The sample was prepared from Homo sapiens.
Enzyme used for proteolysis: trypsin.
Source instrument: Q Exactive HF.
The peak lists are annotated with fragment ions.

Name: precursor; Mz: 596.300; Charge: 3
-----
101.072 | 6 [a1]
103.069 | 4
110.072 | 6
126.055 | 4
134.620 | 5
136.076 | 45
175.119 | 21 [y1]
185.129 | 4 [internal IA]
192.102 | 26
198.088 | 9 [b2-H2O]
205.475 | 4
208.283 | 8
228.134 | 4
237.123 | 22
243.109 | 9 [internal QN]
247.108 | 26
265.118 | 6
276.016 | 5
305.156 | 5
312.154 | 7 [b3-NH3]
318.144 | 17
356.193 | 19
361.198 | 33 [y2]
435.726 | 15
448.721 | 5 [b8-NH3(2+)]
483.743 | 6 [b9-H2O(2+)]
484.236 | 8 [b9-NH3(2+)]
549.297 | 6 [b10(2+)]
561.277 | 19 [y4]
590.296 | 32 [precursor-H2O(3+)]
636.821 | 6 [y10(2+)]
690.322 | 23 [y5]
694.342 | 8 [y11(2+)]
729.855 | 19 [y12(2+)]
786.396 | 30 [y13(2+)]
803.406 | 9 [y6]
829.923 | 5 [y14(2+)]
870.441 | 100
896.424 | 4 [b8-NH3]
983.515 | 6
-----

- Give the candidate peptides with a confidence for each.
  QSIADRQNALEAEWR, probability 99%

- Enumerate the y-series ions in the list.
  y1, y2, y4, y5, y6, y10, y11, y12, y13 and y14.